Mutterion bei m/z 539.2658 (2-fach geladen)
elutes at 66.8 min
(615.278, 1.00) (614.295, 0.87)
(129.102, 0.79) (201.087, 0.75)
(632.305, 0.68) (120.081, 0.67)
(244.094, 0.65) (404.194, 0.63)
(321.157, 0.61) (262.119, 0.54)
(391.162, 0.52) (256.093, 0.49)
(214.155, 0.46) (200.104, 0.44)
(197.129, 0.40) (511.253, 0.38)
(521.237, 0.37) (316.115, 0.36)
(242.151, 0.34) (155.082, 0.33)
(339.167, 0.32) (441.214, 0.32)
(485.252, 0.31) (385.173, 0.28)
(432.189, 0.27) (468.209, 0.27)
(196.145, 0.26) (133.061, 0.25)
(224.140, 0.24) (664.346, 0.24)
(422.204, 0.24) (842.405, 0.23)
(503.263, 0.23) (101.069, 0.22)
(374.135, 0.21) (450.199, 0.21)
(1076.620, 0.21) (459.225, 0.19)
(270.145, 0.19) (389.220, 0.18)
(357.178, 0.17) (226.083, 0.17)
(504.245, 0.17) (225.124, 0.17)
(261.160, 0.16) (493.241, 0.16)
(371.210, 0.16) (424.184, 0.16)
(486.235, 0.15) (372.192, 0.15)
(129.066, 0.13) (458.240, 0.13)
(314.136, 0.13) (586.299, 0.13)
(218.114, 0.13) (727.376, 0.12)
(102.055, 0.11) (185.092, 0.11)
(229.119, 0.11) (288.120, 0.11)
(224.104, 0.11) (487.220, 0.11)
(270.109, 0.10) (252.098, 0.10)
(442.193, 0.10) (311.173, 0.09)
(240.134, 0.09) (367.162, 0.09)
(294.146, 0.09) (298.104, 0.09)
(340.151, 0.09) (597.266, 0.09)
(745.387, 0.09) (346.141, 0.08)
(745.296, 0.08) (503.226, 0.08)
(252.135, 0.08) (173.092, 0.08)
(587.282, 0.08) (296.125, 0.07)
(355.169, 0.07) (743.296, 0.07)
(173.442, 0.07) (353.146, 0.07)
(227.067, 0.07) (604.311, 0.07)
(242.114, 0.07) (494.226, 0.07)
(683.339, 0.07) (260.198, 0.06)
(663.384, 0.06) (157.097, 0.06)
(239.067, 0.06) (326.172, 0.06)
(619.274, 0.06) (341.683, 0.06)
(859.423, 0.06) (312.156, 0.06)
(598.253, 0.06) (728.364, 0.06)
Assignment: QIFNELDQA 99%
Molecular formula: C47H72N12O17
Precursor error: +3.0 ppm
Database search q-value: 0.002
From protein: Heme oxygenase 2 (HMOX2, P30519)
Residues: 232-240
Protein's organism: Homo sapiens
Measured neutral mass: 1076.517 Da
Identified fragments: 218.114 is y(2) | 242.151 is b(2) | 389.220 is b(3) | 503.263 is b(4) | 632.305 is b(5) | 745.387 is b(6) | 200.104 is y(2)-H2O | 201.087 is y(2)-NH3 | 316.115 is y(3)-NH3 | 224.140 is b(2)-H2O | 225.124 is b(2)-NH3 | 371.210 is b(3)-H2O | 372.192 is b(3)-NH3 | 485.252 is b(4)-H2O | 486.235 is b(4)-NH3 | 614.295 is b(5)-H2O | 615.278 is b(5)-NH3 | 727.376 is b(6)-H2O | 728.364 is b(6)-NH3 | 842.405 is b(7)-H2O | 214.155 is a(2) | 604.311 is a(5) | 339.167 is internal-NEL-H2O | 357.178 is internal-NEL | 391.162 is internal-FNE | 504.245 is internal-IFNE | 102.055 is immonium E | 120.081 is immonium F

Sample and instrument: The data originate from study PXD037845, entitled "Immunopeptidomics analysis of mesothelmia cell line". This one is from Homo sapiens. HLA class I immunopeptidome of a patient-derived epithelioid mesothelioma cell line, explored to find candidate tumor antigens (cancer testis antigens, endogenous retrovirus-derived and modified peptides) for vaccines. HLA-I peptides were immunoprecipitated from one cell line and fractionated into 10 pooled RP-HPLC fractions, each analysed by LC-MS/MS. The experiment did not involve protease digestion of the sample. Instrument used: Orbitrap Fusion.